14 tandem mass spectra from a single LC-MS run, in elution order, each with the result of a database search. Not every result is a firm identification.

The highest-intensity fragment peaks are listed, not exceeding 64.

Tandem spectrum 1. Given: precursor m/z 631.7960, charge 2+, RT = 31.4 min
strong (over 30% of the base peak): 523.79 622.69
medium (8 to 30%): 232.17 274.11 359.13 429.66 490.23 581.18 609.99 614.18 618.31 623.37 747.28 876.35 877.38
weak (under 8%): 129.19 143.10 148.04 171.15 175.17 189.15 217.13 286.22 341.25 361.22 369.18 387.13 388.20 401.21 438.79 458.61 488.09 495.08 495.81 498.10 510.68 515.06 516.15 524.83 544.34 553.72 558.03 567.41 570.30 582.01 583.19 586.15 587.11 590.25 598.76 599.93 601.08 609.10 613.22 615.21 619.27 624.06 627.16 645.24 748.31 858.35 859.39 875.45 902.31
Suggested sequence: TDGLQ(+0.98)EKEEGR
Match confidence: 0.98
Mods: deamidation on Q5
Error: -0.9 ppm
What each peak is: 175.17 = y1 | 232.17 = y2 | 361.22 = y3 | 490.23 = y4 | 618.31 = y5 | 747.28 = y6 | 876.35 = y7 | 523.79 = y9^2+ | 581.18 = y10^2+ | 217.13 = b2 | 274.11 = b3 | 387.13 = b4 | 516.15 = b5 | 645.24 = b6 | 858.35 = y7-18 | 429.66 = y7-18^2+ | 369.18 = b4-18 | 189.15 = a2 | 359.13 = a4 | 622.69 = precursor-18^2+ | 619.27 = y5 13C | 748.31 = y6 13C | 877.38 = y7 13C

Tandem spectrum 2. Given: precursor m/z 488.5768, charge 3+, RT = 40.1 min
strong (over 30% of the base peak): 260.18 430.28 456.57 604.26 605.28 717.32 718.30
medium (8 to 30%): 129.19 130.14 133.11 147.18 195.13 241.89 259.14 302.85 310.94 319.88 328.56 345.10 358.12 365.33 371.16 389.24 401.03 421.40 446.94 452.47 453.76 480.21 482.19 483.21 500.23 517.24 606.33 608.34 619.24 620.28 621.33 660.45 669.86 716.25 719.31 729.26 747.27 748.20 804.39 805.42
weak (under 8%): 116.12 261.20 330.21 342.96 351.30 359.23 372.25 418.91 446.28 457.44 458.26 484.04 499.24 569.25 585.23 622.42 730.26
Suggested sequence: EK(+57.02)GQC(+57.02)SISQELK
Match confidence: 0.50
Alternatives: (+57.02)-EKGQC(+57.02)SISQELK (0.25); something unlisted (0.25)
The doubt is over which residue is modified.
What each peak is under the best match: 147.18 = y1 | 260.18 = y2 | 389.24 = y3 | 195.13 = y3^2+ | 517.24 = y4 | 259.14 = y4^2+ | 604.26 = y5 | 302.85 = y5^2+ | 717.32 = y6 | 804.39 = y7 | 500.23 = b4 | 747.27 = b6 | 371.16 = y3-18 | 499.24 = y4-18 | 482.19 = b4-18 | 729.26 = b6-18 | 605.28 = y5 13C | 748.20 = b6 13C | 805.42 = y7 13C

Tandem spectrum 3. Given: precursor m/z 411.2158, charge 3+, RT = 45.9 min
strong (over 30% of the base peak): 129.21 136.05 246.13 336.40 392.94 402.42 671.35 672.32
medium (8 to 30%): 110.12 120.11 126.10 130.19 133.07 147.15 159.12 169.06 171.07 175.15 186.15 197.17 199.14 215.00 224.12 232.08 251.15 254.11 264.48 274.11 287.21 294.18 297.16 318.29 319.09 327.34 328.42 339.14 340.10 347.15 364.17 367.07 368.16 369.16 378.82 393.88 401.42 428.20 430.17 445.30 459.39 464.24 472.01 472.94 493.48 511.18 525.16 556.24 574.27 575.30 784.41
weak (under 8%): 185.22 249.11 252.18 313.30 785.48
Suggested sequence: ESAC(+57.02)LPEK(+57.02)LK
Match confidence: 0.70
Alternatives: something unlisted (0.30)
What each peak is: 147.15 = y1 | 445.30 = y3 | 574.27 = y4 | 671.35 = y5 | 336.40 = y5^2+ | 784.41 = y6 | 392.94 = y6^2+ | 472.94 = y7^2+ | 129.21 = y1-18 | 199.14 = b2-18 | 430.17 = b4-18 | 672.32 = y5 13C | 785.48 = y6 13C

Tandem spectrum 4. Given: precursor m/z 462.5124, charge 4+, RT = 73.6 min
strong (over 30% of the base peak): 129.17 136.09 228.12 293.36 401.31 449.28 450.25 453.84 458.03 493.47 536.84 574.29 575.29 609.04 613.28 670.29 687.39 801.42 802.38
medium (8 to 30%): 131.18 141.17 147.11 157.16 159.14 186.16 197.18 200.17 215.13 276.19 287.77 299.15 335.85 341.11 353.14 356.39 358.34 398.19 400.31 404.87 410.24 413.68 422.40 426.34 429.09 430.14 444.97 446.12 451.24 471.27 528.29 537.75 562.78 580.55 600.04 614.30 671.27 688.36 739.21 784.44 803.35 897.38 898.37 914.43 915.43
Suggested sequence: ELKPYGSSAINILK(+57.02)EK
Match confidence: 0.70
Alternatives: something unlisted (0.30)
What each peak is: 147.11 = y1 | 276.19 = y2 | 574.29 = y4 | 287.77 = y4^2+ | 687.39 = y5 | 801.42 = y6 | 401.31 = y6^2+ | 914.43 = y7 | 493.47 = y8^2+ | 536.84 = y9^2+ | 358.34 = y9^3+ | 609.04 = y11^2+ | 739.21 = y13^2+ | 186.16 = b3^2+ | 784.44 = y6-17 | 353.14 = b3-18 | 450.25 = b4-18 | 613.28 = b5-18 | 215.13 = a2 | 670.29 = b6-18 or y5-17 | 136.09 = Y immonium | 451.24 = b4-18 13C | 575.29 = y4 13C | 614.30 = b5-18 13C | 802.38 = y6 13C

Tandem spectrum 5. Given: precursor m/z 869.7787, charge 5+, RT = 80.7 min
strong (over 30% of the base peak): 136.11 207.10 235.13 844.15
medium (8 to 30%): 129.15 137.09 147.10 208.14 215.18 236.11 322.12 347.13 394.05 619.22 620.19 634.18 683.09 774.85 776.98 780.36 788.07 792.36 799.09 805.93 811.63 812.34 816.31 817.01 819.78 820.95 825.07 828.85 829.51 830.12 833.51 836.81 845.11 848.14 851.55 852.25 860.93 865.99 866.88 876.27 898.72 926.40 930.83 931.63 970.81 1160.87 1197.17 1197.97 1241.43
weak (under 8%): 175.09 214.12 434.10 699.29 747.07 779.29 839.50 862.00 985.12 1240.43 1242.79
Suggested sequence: YASSGC(+57.02)EITLPHTEKADHEELC(+57.02)EFRPYSC(+57.02)PC(+57.02)PGASC(+57.02)K picked at isotope +1
Match confidence: 0.90
Mods: carbamidomethylation on C6, carbamidomethylation on C22, carbamidomethylation on C29, carbamidomethylation on C31 and carbamidomethylation on C36
What each peak is: 147.10 = y1 | 394.05 = y3 | 619.22 = y6 | 779.29 = y7 | 876.27 = y8 | 1240.43 = y31^3+ | 235.13 = b2 | 322.12 = b3 | 930.83 = b17^2+ | 129.15 = y1-18 | 207.10 = a2 | 828.85 = y20^3+ or b15-18^2+ | 844.15 = y14^2+ or b22^3+ | 865.99 = precursor-18^5+ | 136.11 = Y immonium

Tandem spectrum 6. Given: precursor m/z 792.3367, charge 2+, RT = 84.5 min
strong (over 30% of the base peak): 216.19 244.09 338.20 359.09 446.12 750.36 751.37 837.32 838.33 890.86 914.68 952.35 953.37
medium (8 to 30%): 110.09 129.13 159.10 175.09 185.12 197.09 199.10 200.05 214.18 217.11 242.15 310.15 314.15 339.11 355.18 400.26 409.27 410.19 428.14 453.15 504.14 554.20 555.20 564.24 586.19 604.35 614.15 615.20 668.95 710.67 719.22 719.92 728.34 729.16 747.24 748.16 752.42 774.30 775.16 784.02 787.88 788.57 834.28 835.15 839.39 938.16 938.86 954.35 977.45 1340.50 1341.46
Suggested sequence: (+57.02)-GEDSWDSPVTDYR
Match confidence: 0.65
Alternatives: GE(+57.02)DSWDSPVTDYR (0.05); something unlisted (0.30)
The doubt is over which residue is modified.
What each peak is under the best match: 175.09 = y1 | 338.20 = y2 | 453.15 = y3 | 554.20 = y4 | 750.36 = y6 | 837.32 = y7 | 952.35 = y8 | 1340.50 = y11 | 244.09 = b2 | 359.09 = b3 | 446.12 = b4 | 747.24 = b6 | 834.28 = b7 | 428.14 = b4-18 | 614.15 = b5-18 | 216.19 = a2 | 719.22 = a6 | 604.35 = y10-18^2+ or a5 | 159.10 = W immonium | 555.20 = y4 13C | 615.20 = b5-18 13C | 751.37 = y6 13C | 838.33 = y7 13C | 953.37 = y8 13C

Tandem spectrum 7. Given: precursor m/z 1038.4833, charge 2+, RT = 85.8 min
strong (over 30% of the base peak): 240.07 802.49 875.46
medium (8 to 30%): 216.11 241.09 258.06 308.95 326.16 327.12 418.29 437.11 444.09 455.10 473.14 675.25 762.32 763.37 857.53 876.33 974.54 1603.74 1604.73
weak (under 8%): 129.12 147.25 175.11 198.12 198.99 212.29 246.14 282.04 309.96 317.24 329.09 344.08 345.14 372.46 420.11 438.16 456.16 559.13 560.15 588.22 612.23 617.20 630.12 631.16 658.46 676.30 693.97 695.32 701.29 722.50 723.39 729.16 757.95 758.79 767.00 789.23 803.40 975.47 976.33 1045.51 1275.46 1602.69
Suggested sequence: EQSQPC(+57.02)ADN(+0.98)AVLSSGLTAAR
Match confidence: 0.95
Mods: carbamidomethylation on C6 and deamidation on N9
Error: -3.3 ppm
What each peak is: 175.11 = y1 | 246.14 = y2 | 418.29 = y4 | 588.22 = y6 | 675.25 = y7 | 762.32 = y8 | 875.46 = y9 | 974.54 = y10 | 1045.51 = y11 | 1603.74 = y16 | 802.49 = y16^2+ | 258.06 = b2 | 345.14 = b3 | 473.14 = b4 | 240.07 = b2-18 | 327.12 = b3-18 | 455.10 = b4-18 | 857.53 = y9-18 or y17-18^2+ | 676.30 = y7 13C | 763.37 = y8 13C | 876.33 = y9 13C | 975.47 = y10 13C | 1604.73 = y16 13C

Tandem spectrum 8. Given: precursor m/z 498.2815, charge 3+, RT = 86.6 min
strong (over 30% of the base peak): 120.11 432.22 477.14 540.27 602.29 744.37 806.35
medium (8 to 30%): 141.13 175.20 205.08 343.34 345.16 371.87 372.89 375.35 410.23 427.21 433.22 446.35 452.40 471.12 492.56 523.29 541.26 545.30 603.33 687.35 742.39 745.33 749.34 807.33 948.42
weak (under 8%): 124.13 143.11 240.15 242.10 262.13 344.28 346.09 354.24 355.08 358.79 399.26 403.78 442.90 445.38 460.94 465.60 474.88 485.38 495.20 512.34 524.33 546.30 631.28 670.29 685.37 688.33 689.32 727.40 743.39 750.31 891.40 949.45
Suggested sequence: K(+57.02)AGLLFGM(+15.99)GLSGIR
Match confidence: 0.65
Alternatives: (+57.02)-KAGLLFGM(+15.99)GLSGIR (0.05); something unlisted (0.30)
The doubt is over which residue is modified.
What each peak is under the best match: 175.20 = y1 | 345.16 = y3 | 432.22 = y4 | 545.30 = y5 | 602.29 = y6 | 749.34 = y7 | 375.35 = y7^2+ | 806.35 = y8 | 403.78 = y8^2+ | 477.14 = y9^2+ | 427.21 = b4 | 540.27 = b5 | 687.35 = b6 | 744.37 = b7 | 891.40 = b8 | 446.35 = b8^2+ | 948.42 = b9 | 474.88 = b9^2+ | 240.15 = b2-17 | 410.23 = b4-17 | 523.29 = b5-17 | 670.29 = b6-17 | 727.40 = b7-17 | 399.26 = a4 | 512.34 = a5 | 492.56 = precursor-18^3+ | 120.11 = F immonium | 433.22 = y4 13C | 524.33 = b5-17 13C | 541.26 = b5 13C | 546.30 = y5 13C | 688.33 = b6 13C | 745.33 = b7 13C | 750.31 = y7 13C | 807.33 = y8 13C | 949.45 = b9 13C

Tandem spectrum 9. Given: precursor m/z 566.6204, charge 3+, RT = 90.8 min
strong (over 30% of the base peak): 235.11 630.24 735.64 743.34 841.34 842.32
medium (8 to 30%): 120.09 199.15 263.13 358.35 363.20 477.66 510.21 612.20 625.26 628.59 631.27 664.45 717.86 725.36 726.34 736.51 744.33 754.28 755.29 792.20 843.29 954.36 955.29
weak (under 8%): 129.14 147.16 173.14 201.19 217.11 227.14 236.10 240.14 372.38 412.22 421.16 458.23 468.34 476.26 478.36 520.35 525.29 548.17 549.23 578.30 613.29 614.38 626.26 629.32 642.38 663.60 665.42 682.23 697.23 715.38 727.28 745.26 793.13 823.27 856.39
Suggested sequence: EKAFPGIISEDFSEK picked at isotope +1
Match confidence: 0.99
Mods: none
What each peak is: 147.16 = y1 | 363.20 = y3 | 510.21 = y4 | 625.26 = y5 | 754.28 = y6 | 841.34 = y7 | 421.16 = y7^2+ | 954.36 = y8 | 477.66 = y8^2+ | 476.26 = b4 | 630.24 = b6 | 743.34 = b7 | 372.38 = b7^2+ | 856.39 = b8 | 129.14 = y1-18 | 823.27 = y7-18 | 240.14 = b2-18 | 458.23 = b4-18 | 612.20 = b6-18 | 725.36 = b7-18 | 120.09 = F immonium | 626.26 = y5 13C | 631.27 = b6 13C | 726.34 = b7-18 13C | 744.33 = b7 13C | 755.29 = y6 13C | 842.32 = y7 13C | 955.29 = y8 13C

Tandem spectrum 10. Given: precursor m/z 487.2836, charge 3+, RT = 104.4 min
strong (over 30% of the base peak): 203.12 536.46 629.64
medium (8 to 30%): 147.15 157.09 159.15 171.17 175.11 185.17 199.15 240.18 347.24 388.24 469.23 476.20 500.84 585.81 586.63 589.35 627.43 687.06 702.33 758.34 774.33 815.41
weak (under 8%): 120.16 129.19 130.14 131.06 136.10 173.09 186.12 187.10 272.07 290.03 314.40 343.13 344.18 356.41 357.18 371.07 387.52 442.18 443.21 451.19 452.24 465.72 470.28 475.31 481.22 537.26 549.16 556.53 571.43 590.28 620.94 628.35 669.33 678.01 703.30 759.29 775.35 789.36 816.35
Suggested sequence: SDSVAK(+57.02)LILETVK
Match confidence: 0.90
Mods: carbamidomethylation on K6
Error: -0.3 ppm
What each peak is: 147.15 = y1 | 347.24 = y3 | 476.20 = y4 | 589.35 = y5 | 702.33 = y6 | 815.41 = y7 | 500.84 = y8^2+ | 536.46 = y9^2+ | 585.81 = y10^2+ | 629.64 = y11^2+ | 687.06 = y12^2+ | 203.12 = b2 | 290.03 = b3 | 758.34 = b7 | 272.07 = b3-18 | 442.18 = b5-18 | 175.11 = a2 | 590.28 = y5 13C | 759.29 = b7 13C | 816.35 = y7 13C

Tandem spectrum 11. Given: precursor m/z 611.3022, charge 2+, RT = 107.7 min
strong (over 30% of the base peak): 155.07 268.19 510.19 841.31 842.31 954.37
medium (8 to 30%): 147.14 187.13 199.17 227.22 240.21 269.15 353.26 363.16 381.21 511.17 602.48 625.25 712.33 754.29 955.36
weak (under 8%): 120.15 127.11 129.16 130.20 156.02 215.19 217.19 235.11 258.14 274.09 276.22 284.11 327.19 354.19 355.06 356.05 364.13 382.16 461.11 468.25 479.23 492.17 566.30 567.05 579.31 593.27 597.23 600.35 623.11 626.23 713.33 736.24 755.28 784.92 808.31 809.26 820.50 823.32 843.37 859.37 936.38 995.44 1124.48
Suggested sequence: PGIISEDFSEK
Match confidence: 0.99
Mods: none
Error: -2.2 ppm
Specificity: one end was not made by the enzyme
What each peak is: 147.14 = y1 | 276.22 = y2 | 363.16 = y3 | 510.19 = y4 | 625.25 = y5 | 754.29 = y6 | 841.31 = y7 | 954.37 = y8 | 1124.48 = y10 | 155.07 = b2 | 268.19 = b3 | 381.21 = b4 | 468.25 = b5 | 597.23 = b6 | 712.33 = b7 | 859.37 = b8 | 129.16 = y1-18 | 258.14 = y2-18 | 492.17 = y4-18 | 736.24 = y6-18 | 823.32 = y7-18 | 936.38 = y8-18 | 579.31 = b6-18 | 127.11 = a2 | 240.21 = a3 | 353.26 = a4 | 602.48 = precursor-18^2+ | 120.15 = F immonium | 364.13 = y3 13C | 382.16 = b4 13C | 511.17 = y4 13C | 626.23 = y5 13C | 713.33 = b7 13C | 755.28 = y6 13C | 842.31 = y7 13C | 955.36 = y8 13C

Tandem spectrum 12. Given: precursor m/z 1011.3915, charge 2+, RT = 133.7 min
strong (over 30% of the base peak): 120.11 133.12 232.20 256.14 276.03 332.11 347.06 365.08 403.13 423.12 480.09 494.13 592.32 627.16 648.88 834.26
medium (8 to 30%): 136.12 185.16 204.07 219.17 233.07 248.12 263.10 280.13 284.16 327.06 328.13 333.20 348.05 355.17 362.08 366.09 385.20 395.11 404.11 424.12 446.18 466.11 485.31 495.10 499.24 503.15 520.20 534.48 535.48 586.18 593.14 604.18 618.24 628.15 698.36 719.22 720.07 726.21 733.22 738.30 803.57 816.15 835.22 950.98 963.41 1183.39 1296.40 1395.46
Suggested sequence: TPSC(+57.02)SADDYADLVFDC(+57.02)AD
Match confidence: 0.99
Mods: carbamidomethylation on C4 and carbamidomethylation on C16
Error: +0.9 ppm
Specificity: one end was not made by the enzyme
What each peak is: 365.08 = y3 | 480.09 = y4 | 627.16 = y5 | 726.21 = y6 | 446.18 = b4 | 604.18 = b6 | 719.22 = b7 | 834.26 = b8 | 1183.39 = b11 | 1296.40 = b12 | 1395.46 = b13 | 347.06 = y3-18 | 586.18 = b6-18 | 816.15 = b8-18 | 120.11 = F immonium | 136.12 = Y immonium | 366.09 = y3 13C | 628.15 = y5 13C | 835.22 = b8 13C

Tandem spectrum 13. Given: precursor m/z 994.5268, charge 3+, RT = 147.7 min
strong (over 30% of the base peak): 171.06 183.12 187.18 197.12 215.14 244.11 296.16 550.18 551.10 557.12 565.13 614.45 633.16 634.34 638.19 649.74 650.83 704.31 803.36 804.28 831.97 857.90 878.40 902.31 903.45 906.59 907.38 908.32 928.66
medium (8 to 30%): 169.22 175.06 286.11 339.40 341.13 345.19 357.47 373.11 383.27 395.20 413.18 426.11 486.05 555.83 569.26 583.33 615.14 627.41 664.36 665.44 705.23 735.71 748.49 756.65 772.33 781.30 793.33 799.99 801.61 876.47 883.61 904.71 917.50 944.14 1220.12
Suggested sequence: unknown

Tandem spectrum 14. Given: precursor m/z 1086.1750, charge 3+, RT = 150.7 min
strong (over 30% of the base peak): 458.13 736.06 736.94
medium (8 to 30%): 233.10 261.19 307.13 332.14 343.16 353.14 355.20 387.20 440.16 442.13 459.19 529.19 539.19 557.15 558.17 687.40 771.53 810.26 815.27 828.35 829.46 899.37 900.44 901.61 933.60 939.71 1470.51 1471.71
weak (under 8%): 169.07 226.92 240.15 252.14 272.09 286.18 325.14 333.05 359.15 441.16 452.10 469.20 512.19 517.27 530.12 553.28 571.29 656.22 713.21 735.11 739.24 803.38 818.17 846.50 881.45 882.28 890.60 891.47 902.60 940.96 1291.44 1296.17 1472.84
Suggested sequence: DGVDAVPAAISTSEAAPYAPPSGLESFFSN(+0.98)C(+57.02)K
Match confidence: 0.85
Alternatives: something unlisted (0.15)
Mods: deamidation on N30 and carbamidomethylation on C31
Error: +3.5 ppm
What each peak is: 307.13 = y2 | 656.22 = y5 | 803.38 = y6 | 687.40 = y12^2+ | 1470.51 = y13 | 736.06 = y13^2+ | 771.53 = y14^2+ | 901.61 = y16^2+ | 272.09 = b3 | 387.20 = b4 | 458.13 = b5 | 557.15 = b6 | 440.16 = b5-18 | 539.19 = b6-18 | 891.47 = b10-18 | 933.60 = b20-18^2+ | 359.15 = a4 | 529.19 = a6 | 881.45 = a10 | 459.19 = b5 13C | 558.17 = b6 13C

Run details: Digestion enzyme: trypsin. Fragmentation | HCD. MS2 resolution: low (0.5 m/z tolerance).